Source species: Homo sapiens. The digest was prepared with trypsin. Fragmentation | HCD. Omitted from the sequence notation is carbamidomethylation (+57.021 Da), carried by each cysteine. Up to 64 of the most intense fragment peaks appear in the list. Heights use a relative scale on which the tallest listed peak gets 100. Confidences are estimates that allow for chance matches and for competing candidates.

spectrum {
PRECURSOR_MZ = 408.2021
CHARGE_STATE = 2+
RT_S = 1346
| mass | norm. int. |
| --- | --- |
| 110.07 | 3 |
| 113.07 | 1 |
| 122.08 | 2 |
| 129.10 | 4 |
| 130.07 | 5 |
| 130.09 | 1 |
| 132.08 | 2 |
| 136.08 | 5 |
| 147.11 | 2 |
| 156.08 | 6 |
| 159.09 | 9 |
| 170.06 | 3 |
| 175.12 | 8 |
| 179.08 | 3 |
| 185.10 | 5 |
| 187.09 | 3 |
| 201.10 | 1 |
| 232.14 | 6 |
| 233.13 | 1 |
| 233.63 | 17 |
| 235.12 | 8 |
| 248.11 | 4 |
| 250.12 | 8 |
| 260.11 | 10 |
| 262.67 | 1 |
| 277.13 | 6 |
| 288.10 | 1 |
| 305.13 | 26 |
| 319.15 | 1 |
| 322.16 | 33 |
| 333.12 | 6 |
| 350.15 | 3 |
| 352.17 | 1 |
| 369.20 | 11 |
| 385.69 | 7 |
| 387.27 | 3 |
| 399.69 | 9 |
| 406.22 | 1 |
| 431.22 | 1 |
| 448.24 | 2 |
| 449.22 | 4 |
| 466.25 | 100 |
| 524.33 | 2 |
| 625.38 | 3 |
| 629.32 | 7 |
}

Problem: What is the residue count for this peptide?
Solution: Residue count: 6.

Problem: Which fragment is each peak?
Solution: y4 466.25, a2 322.16, y4^2+ 233.63, y3 369.20, Imm-W 159.09, precursor-NH3^2+ 399.69, y1 175.12, internal-PH 235.12, y5 629.32, y2 232.14, Imm-Y 136.08, y4-NH3 449.22, Imm-H 110.07, b2 350.15, y4-H2O 448.24, y3-NH3 352.17

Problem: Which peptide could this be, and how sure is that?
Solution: WYPHGR
Conf.: 99%

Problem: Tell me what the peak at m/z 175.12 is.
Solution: The ion y1 gives the peak at m/z 175.12; it corresponds to the last residue (R), charge 1+.